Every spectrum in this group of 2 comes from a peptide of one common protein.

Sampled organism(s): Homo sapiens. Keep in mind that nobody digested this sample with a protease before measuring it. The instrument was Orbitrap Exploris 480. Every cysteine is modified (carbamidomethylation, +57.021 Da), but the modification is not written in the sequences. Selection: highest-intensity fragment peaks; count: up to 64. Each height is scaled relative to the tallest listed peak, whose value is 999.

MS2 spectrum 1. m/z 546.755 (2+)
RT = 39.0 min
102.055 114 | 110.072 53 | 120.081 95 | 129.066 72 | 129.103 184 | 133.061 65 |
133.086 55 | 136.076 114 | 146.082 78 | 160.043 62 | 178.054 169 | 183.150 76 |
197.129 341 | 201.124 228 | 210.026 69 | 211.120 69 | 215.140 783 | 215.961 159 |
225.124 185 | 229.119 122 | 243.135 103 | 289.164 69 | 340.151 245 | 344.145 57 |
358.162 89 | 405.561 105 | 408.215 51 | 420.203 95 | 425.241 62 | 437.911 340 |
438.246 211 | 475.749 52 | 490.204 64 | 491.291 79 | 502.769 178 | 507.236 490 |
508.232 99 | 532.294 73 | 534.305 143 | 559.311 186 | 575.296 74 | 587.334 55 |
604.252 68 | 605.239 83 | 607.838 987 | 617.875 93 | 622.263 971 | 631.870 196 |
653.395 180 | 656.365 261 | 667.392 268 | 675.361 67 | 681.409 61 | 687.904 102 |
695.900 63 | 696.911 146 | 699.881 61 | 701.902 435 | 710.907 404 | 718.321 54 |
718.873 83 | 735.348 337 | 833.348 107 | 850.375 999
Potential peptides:
1) EIDLDSMRN - 99%
Fragment ions: 133.061 y1, 289.164 y2, 420.203 y3, 507.236 y4, 622.263 y5, 735.348 y6, 850.375 y7, 243.135 b2, 358.162 b3, 490.204 y4-NH3, 604.252 y5-H2O, 605.239 y5-NH3, 718.321 y6-NH3, 833.348 y7-NH3, 225.124 b2-H2O, 340.151 b3-H2O, 102.055 a1, 215.140 a2, 201.124 ID-CO internal, 229.119 ID internal, 344.145 DLD internal

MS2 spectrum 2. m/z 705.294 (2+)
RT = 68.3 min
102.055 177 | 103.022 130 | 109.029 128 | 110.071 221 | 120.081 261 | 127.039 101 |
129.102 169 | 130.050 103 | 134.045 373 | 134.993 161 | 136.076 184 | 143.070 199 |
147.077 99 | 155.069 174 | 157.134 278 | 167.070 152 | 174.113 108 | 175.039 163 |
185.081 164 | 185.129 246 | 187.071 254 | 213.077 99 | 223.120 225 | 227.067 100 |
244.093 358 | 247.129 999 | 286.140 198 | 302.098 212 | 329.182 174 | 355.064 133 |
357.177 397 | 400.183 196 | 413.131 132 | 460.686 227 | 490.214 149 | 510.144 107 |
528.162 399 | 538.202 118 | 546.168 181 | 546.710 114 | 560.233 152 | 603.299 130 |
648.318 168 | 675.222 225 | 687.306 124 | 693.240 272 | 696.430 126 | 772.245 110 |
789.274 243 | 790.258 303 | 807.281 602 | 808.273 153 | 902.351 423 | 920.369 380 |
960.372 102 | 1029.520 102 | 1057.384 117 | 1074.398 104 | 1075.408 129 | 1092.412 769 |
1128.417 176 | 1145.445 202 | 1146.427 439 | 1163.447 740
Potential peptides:
1) EDGEDFNLGDALD - 99%
Fragment ions: 134.045 y1, 247.129 y2, 490.214 y5, 603.299 y6, 302.098 b3, 546.168 b5, 693.240 b6, 807.281 b7, 920.369 b8, 1092.412 b10, 1163.447 b11, 227.067 b2-H2O, 413.131 b4-H2O, 528.162 b5-H2O, 675.222 b6-H2O, 789.274 b7-H2O, 790.258 b7-NH3, 902.351 b8-H2O, 1074.398 b10-H2O, 1145.445 b11-H2O, 1146.427 b11-NH3, 102.055 a1, 157.134 AL-CO internal, 185.129 AL internal, 187.071 GE internal, 244.093 GDA internal, 286.140 LGD internal, 357.177 LGDA internal, 400.183 NLGD internal, 120.081 imm F, 1075.408 b10-H2O isotope

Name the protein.
Keratin, type I cytoskeletal 18 (KRT18, P05783).

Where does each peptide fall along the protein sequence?
EIDLDSMRN (307-315), EDGEDFNLGDALD (385-397).

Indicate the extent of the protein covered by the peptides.
22 of the 430 residues, or 5%.